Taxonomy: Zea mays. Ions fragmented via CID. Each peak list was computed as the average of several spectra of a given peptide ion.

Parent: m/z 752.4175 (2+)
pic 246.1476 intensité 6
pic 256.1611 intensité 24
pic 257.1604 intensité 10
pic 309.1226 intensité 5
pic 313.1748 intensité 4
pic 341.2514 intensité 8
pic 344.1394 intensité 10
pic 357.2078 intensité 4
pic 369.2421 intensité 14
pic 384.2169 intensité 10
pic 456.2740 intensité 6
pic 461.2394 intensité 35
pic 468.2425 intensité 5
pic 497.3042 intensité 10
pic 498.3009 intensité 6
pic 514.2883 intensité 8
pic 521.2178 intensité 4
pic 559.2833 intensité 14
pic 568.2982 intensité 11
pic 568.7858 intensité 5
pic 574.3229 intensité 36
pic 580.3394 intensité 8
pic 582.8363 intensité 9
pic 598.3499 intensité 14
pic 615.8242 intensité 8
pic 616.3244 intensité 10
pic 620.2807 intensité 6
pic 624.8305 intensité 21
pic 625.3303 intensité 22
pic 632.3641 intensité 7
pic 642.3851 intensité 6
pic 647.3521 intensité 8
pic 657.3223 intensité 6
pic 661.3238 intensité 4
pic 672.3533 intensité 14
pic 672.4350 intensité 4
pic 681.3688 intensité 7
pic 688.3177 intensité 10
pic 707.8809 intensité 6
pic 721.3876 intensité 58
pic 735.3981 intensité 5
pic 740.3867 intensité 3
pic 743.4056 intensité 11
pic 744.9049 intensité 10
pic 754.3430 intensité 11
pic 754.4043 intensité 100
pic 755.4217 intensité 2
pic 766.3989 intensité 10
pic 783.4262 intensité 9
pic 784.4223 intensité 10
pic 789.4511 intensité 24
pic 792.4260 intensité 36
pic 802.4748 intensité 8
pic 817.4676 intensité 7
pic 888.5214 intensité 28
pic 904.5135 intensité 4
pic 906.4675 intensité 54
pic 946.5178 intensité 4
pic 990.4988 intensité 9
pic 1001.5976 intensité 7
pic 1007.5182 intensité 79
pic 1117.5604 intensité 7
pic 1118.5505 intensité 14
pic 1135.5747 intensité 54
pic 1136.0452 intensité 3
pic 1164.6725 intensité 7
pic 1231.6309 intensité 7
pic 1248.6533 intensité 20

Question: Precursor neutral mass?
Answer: First m/z − 1.00728, then × 2: 1502.820 Da.

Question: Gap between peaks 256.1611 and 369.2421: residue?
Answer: Difference 113.0810, in line with leucine or isoleucine (L/I) (residue mass 113.0841).

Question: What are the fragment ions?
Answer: 246.15 = y2, 461.24 = y4, 574.32 = y5, 721.39 = y6, 792.43 = y7, 906.47 = y8, 1007.52 = y9, 1135.57 = y10, 568.30 = y10 2+, 1248.65 = y11, 624.83 = y11 2+, 681.37 = y12 2+, 256.16 = b3, 369.24 = b4, 497.30 = b5, 598.35 = b6, 783.43 = b8, 990.50 = y9-NH3, 1117.56 = y10-H2O, 1118.55 = y10-NH3, 559.28 = y10-H2O 2+, 1231.63 = y11-NH3, 615.82 = y11-H2O 2+, 616.32 = y11-NH3 2+, 672.35 = y12-H2O 2+, 707.88 = y13-H2O 2+, 580.34 = b6-H2O, 766.40 = b8-NH3, 341.25 = a4, 755.42 = a8, 743.41 = p-H2O 2+, 456.27 = ILQT internal, 257.16 = b3 isotope, 498.30 = b5 isotope, 625.33 = y11 2+ isotope

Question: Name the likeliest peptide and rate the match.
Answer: AAILQTNAFLTNAR
P(correct): 99%

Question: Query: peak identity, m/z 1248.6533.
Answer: The peak at m/z 1248.6533 is y11: the last 11 residues (LQTNAFLTNAR), charge 1+.

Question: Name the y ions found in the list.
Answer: y2, y4, y5, y6, y7, y8, y9, y10, y11 and y12.

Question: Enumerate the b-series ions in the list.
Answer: b3, b4, b5, b6 and b8.